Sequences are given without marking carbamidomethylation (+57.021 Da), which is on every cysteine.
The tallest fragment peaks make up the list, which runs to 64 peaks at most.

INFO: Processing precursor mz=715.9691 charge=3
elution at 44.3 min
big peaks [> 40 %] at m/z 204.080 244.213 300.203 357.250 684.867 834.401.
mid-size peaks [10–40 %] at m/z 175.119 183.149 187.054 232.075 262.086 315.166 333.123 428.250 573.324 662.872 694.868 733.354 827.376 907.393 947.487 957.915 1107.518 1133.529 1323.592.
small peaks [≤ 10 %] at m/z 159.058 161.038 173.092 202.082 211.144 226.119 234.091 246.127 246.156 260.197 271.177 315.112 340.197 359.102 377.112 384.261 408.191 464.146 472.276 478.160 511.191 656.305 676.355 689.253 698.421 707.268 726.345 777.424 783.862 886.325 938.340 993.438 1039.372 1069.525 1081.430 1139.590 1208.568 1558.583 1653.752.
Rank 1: CATCSDKDTCLTCTDPLK - 99%
Formula: C83H140N24O34S4
Monoisotopic mass: 2144.8847 Da
Protein match: Gal/GalNAc lectin subunit Igl2 (EHI_065330, C4M6L0)
Residues: 849-866
Fragment assignments:
- 173.09: int. AT
- 183.15: int. PL-CO
- 204.08: a2
- 211.14: int. PL
- 232.08: b2
- 234.09: int. TC-CO
- 260.20: y2
- 262.09: int. TC
- 315.11: b3-H2O
- 333.12: b3
- 357.25: y3
- 359.10: int. DTC-H2O
- 377.11: int. DTC
- 464.15: int. TCSD
- 472.28: y4
- 478.16: int. TCTD
- 511.19: b9-H2O++
- 573.32: y5
- 726.35: y12++
- 733.35: y6
- 783.86: y13++
- 827.38: y14++
- 834.40: y7
- 886.33: b15-H2O++
- 907.39: y15++
- 938.34: b8
- 947.49: y8
- 957.92: y16++
- 993.44: y17++
- 1039.37: b9
- 1107.52: y9
- 1208.57: y10
- 1323.59: y11
- 1653.75: y14

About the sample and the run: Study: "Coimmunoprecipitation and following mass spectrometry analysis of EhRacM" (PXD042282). Organism(s): Entamoeba histolytica HM-1:IMSS. Experimental condition: strain: HM-1:IMSS; material: trophozoites; genotype: empty vector (pEhEx-HA mock); treatment: DSP crosslinking; medium: BIS medium; extract: anti-HA co-immunoprecipitation eluate. Proteolysis: trypsin. For these measurements the instrument was Orbitrap Fusion Lumos.